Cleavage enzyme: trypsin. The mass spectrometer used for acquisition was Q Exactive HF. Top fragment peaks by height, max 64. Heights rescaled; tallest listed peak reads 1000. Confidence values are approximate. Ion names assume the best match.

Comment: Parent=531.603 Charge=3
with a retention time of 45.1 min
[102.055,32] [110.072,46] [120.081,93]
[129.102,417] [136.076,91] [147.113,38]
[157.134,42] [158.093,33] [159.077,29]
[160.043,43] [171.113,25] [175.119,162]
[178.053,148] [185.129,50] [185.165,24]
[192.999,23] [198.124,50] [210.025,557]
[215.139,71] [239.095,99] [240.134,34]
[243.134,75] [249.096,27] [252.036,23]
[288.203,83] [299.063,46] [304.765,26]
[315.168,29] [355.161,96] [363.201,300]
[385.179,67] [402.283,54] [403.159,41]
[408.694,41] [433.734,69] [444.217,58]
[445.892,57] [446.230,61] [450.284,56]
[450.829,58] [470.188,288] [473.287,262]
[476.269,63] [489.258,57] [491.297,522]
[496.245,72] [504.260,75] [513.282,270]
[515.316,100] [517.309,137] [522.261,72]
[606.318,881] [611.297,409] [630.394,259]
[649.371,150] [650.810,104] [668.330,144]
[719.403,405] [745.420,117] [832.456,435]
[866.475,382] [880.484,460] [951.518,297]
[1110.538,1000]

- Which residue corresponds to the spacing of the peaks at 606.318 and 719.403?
  Here the gap is 113.085, a match for leucine or isoleucine (L/I) with its residue mass of 113.084.

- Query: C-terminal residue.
  That is arginine (R).

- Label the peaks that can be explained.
  a1 at 102.06 | immonium F at 120.08 | y1-NH3 at 158.09 | y1 at 175.12 | b2-H2O at 240.13 | b6-H2O++ at 355.16 | y3 at 363.20 | y7++ at 433.73 | y11+++ at 445.89 | y11+++ 13C at 446.23 | PQED internal at 470.19 | y4-H2O at 473.29 | y4 at 491.30 | y5 at 606.32 | y10-NH3++ at 611.30 | y11++ at 668.33 | y6 at 719.40 | y7 at 866.48 | y9 at 1110.54

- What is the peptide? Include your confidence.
  (ac)-SKPQEDFLDKTSR
Confidence: 95%